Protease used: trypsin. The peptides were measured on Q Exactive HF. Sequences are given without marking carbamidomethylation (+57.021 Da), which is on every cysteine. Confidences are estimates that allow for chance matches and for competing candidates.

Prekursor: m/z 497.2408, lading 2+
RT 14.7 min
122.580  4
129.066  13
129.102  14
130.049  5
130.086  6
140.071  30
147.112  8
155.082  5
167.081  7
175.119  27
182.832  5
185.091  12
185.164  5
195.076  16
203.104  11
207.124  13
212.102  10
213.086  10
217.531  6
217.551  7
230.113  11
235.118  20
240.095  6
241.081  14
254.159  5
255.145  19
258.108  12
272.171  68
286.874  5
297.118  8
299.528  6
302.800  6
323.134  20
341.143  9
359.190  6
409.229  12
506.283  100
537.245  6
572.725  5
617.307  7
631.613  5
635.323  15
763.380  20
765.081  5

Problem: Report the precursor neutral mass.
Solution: 992.467 Da; that is (m/z − 1.00728) times 2.

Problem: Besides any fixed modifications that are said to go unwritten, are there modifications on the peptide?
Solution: No.

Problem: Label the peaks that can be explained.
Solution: 175.119 -> y1 +R, 272.171 -> y2 +P, 409.229 -> y3 +H, 506.283 -> y4 +P, 635.323 -> y5 +E, 763.380 -> y6 +Q, 254.159 -> y2-H2O, 255.145 -> y2-NH3, 617.307 -> y5-H2O, 213.086 -> b2-H2O, 341.143 -> b3-H2O, 203.104 -> a2, 207.124 -> int PH-CO, 212.102 -> int TQ-H2O, 230.113 -> int TQ, 235.118 -> int PH, 240.095 -> int QE-H2O, 258.108 -> int QE

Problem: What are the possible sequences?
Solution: ETQEPHPR (high)